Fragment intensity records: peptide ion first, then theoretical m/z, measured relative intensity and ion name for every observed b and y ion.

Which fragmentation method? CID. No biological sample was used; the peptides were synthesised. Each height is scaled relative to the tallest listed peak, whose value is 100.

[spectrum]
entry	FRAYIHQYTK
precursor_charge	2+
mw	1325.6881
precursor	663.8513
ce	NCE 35
Product m/z & Relative intensity & assignment \\
248.160 & 14 & y2 \\
304.177 & 12 & b2 \\
326.184 & 7 & b5^2 \\
375.214 & 12 & b3 \\
394.714 & 17 & b6^2 \\
395.216 & 2 & y6^2 \\
411.224 & 36 & y3 \\
458.743 & 100 & b7^2 \\
476.748 & 5 & y7^2 \\
512.267 & 12 & y8^2 \\
538.277 & 14 & b4 \\
539.282 & 33 & y4 \\
540.275 & 67 & b8^2 \\
590.799 & 81 & b9^2 \\
651.361 & 62 & b5 \\
676.341 & 24 & y5 \\
788.420 & 100 & b6 \\
789.425 & 26 & y6 \\
916.479 & 64 & b7 \\
952.489 & 5 & y7 \\
1023.526 & 19 & y8 \\
1079.542 & 64 & b8 \\
1179.627 & 2 & y9 \\
1180.590 & 14 & b9 \\

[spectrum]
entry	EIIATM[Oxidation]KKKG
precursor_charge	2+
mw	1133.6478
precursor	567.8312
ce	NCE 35
Product m/z & Relative intensity & assignment \\
204.134 & 14 & y2 \\
243.134 & 16 & b2 \\
304.183 & 5 & y5^2 \\
332.229 & 11 & y3 \\
354.707 & 5 & y6^2 \\
356.218 & 7 & b3 \\
390.226 & 9 & y7^2 \\
427.255 & 7 & b4 \\
446.768 & 48 & y8^2 \\
460.324 & 9 & y4 \\
466.268 & 5 & b8^2 \\
503.310 & 16 & y9^2 \\
528.303 & 9 & b5 \\
530.315 & 100 & b9^2 \\
607.360 & 7 & y5 \\
675.338 & 5 & b6 \\
708.407 & 20 & y6 \\
779.444 & 34 & y7 \\
803.433 & 7 & b7 \\
892.528 & 27 & y8 \\
931.528 & 27 & b8 \\

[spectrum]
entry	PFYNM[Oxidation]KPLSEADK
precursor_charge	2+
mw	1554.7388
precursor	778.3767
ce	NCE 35
Product m/z & Relative intensity & assignment \\
245.128 & 9 & b2 \\
262.140 & 9 & y2 \\
333.177 & 15 & y3 \\
380.198 & 4 & y7^2 \\
399.186 & 2 & b6^2 \\
408.192 & 9 & b3 \\
447.713 & 4 & b7^2 \\
462.219 & 7 & y4 \\
504.255 & 4 & b8^2 \\
517.763 & 4 & y9^2 \\
522.235 & 4 & b4 \\
549.251 & 22 & y5 \\
612.292 & 11 & b10^2 \\
647.810 & 7 & b11^2 \\
656.316 & 37 & y11^2 \\
662.336 & 4 & y6 \\
669.270 & 11 & b5 \\
705.324 & 65 & b12^2 \\
729.850 & 35 & y12^2 \\
759.388 & 100 & y7 \\
797.365 & 22 & b6 \\
887.483 & 20 & y8 \\
894.418 & 13 & b7 \\
1007.502 & 9 & b8 \\
1034.519 & 7 & y9 \\
1148.562 & 15 & y10 \\
1223.577 & 11 & b10 \\
1294.614 & 7 & b11 \\
1311.625 & 7 & y11 \\
1409.641 & 4 & b12 \\

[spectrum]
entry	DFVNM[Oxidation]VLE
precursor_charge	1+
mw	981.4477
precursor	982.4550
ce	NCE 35
Product m/z & Relative intensity & assignment \\
476.214 & 2 & b4 \\
507.248 & 2 & y4 \\
621.291 & 10 & y5 \\
623.249 & 13 & b5 \\
720.360 & 7 & y6 \\
722.318 & 51 & b6 \\
835.402 & 100 & b7 \\
867.428 & 2 & y7 \\

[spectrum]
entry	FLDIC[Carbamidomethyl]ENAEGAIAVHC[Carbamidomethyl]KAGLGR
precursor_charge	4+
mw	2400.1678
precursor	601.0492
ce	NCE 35
Product m/z & Relative intensity & assignment \\
201.627 & 1 & y4^2 \\
261.160 & 5 & b2 \\
356.863 & 1 & y10^3 \\
376.187 & 5 & b3 \\
381.208 & 1 & y7^2 \\
418.236 & 1 & y12^3 \\
437.243 & 3 & y13^3 \\
449.737 & 2 & y8^2 \\
473.283 & 1 & y5 \\
480.258 & 2 & y14^3 \\
489.271 & 3 & b4 \\
499.272 & 3 & y9^2 \\
503.937 & 2 & y15^3 \\
534.790 & 8 & y10^2 \\
541.951 & 1 & y16^3 \\
584.965 & 6 & y17^3 \\
591.332 & 9 & y11^2 \\
626.851 & 4 & y12^2 \\
638.309 & 12 & y18^3 \\
649.301 & 2 & b5 \\
655.362 & 19 & y13^2 \\
676.003 & 20 & y19^3 \\
714.346 & 100 & y20^3 \\
719.883 & 10 & y14^2 \\
724.019 & 1 & b20^3 \\
755.401 & 6 & y15^2 \\
761.409 & 1 & y7 \\
778.344 & 3 & b6 \\
812.423 & 5 & y16^2 \\
876.944 & 6 & y17^2 \\
892.387 & 2 & b7 \\
956.959 & 9 & y18^2 \\
963.424 & 2 & b8 \\

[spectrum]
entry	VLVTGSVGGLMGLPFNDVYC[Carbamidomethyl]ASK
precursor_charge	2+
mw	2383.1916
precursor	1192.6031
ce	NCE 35
Product m/z & Relative intensity & assignment \\
465.213 & 12 & y4 \\
470.297 & 2 & b5 \\
557.329 & 3 & b6 \\
628.276 & 23 & y5 \\
656.398 & 5 & b7 \\
657.313 & 3 & y11^2 \\
685.824 & 2 & y12^2 \\
713.419 & 3 & b8 \\
727.344 & 12 & y6 \\
770.441 & 4 & b9 \\
842.371 & 11 & y7 \\
864.908 & 2 & y16^2 \\
883.525 & 17 & b10 \\
914.442 & 4 & y17^2 \\
956.414 & 15 & y8 \\
957.958 & 9 & y18^2 \\
986.469 & 3 & y19^2 \\
1014.565 & 25 & b11 \\
1036.993 & 18 & y20^2 \\
1071.587 & 20 & b12 \\
1086.527 & 13 & y21^2 \\
1103.483 & 8 & y9 \\
1143.069 & 1 & y22^2 \\
1184.671 & 3 & b13 \\
1200.535 & 65 & y10 \\
1281.724 & 3 & b14 \\
1313.620 & 29 & y11 \\
1370.641 & 100 & y12 \\
1428.792 & 5 & b15 \\
1501.681 & 52 & y13 \\
1542.835 & 2 & b16 \\
1614.766 & 6 & y14 \\
1657.862 & 2 & b17 \\
1671.787 & 14 & y15 \\
1728.808 & 31 & y16 \\
1756.930 & 8 & b18 \\
1827.877 & 4 & y17 \\
1914.909 & 2 & y18 \\
1919.994 & 3 & b19 \\
1971.930 & 2 & y19 \\

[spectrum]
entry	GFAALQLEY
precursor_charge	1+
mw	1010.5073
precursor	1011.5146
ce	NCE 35
Product m/z & Relative intensity & assignment \\
347.171 & 2 & b4 \\
424.208 & 1 & y3 \\
460.255 & 12 & b5 \\
552.266 & 8 & y4 \\
588.314 & 14 & b6 \\
665.350 & 5 & y5 \\
701.398 & 53 & b7 \\
736.388 & 3 & y6 \\
807.425 & 3 & y7 \\
830.441 & 100 & b8 \\

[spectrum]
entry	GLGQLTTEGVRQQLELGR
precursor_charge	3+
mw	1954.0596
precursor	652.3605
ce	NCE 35
Product m/z & Relative intensity & assignment \\
345.224 & 2 & y3 \\
356.193 & 5 & b4 \\
469.277 & 11 & b5 \\
474.267 & 7 & y4 \\
500.288 & 26 & y8^2 \\
549.823 & 6 & y9^2 \\
556.807 & 4 & b11^2 \\
570.325 & 10 & b6 \\
578.333 & 26 & y10^2 \\
587.351 & 7 & y5 \\
620.836 & 3 & b12^2 \\
642.855 & 17 & y11^2 \\
671.372 & 2 & b7 \\
684.865 & 10 & b13^2 \\
693.378 & 34 & y12^2 \\
715.410 & 2 & y6 \\
741.407 & 7 & b14^2 \\
743.902 & 69 & y13^2 \\
800.415 & 100 & b8 \\
805.928 & 4 & b15^2 \\
843.468 & 4 & y7 \\
857.436 & 1 & b9 \\
862.471 & 4 & b16^2 \\
864.474 & 9 & y15^2 \\
890.981 & 2 & b17^2 \\
892.984 & 82 & y16^2 \\
956.505 & 5 & b10 \\

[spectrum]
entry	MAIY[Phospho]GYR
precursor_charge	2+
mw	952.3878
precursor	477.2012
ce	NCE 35
Product m/z & Relative intensity & assignment \\
175.119 & 24 & y1 \\
203.085 & 40 & b2 \\
316.169 & 20 & b3 \\
338.182 & 6 & y2 \\
376.162 & 89 & y5^2 \\
395.204 & 26 & y3 \\
411.681 & 28 & y6^2 \\
559.199 & 16 & b4 \\
616.220 & 2 & b5 \\
638.233 & 75 & y4 \\
751.317 & 100 & y5 \\
779.283 & 3 & b6 \\
822.355 & 37 & y6 \\

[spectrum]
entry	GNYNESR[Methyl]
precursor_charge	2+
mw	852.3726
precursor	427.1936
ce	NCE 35
Product m/z & Relative intensity & assignment \\
172.072 & 19 & b2 \\
189.135 & 31 & y1 \\
260.130 & 7 & y4^2 \\
276.167 & 87 & y2 \\
335.135 & 34 & b3 \\
341.661 & 32 & y5^2 \\
398.683 & 33 & y6^2 \\
405.209 & 100 & y3 \\
449.178 & 54 & b4 \\
519.252 & 60 & y4 \\
578.221 & 37 & b5 \\
665.253 & 11 & b6 \\
682.315 & 57 & y5 \\

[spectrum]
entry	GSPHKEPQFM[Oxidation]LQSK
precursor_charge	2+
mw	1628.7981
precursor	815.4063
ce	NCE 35
Product m/z & Relative intensity & assignment \\
362.203 & 6 & y3 \\
379.172 & 10 & b4 \\
475.287 & 6 & y4 \\
507.267 & 19 & b5 \\
622.323 & 3 & y5 \\
626.324 & 10 & y10^2 \\
634.808 & 3 & b11^2 \\
636.310 & 45 & b6 \\
694.853 & 13 & y11^2 \\
698.838 & 6 & b12^2 \\
733.363 & 10 & b7 \\
742.354 & 19 & b13^2 \\
743.380 & 100 & y12^2 \\
769.391 & 16 & y6 \\
861.421 & 6 & b8 \\
897.450 & 3 & y7 \\
994.503 & 97 & y8 \\
1008.490 & 3 & b9 \\
1123.545 & 55 & y9 \\
1155.525 & 3 & b10 \\
1251.640 & 19 & y10 \\
1268.609 & 3 & b11 \\
1388.699 & 10 & y11 \\

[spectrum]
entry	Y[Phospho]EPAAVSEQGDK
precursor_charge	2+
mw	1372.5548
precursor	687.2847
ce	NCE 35
Product m/z & Relative intensity & assignment \\
319.161 & 2 & y3 \\
373.080 & 27 & b2 \\
447.220 & 4 & y4 \\
452.722 & 1 & y9^2 \\
470.132 & 4 & b3 \\
501.249 & 100 & y10^2 \\
541.169 & 12 & b4 \\
576.262 & 4 & y5 \\
612.207 & 26 & b5 \\
663.294 & 65 & y6 \\
711.275 & 37 & b6 \\
762.363 & 35 & y7 \\
798.307 & 2 & b7 \\
833.400 & 30 & y8 \\
904.437 & 4 & y9 \\
927.350 & 2 & b8 \\
1001.490 & 64 & y10 \\
1055.408 & 2 & b9 \\
1227.457 & 1 & b11 \\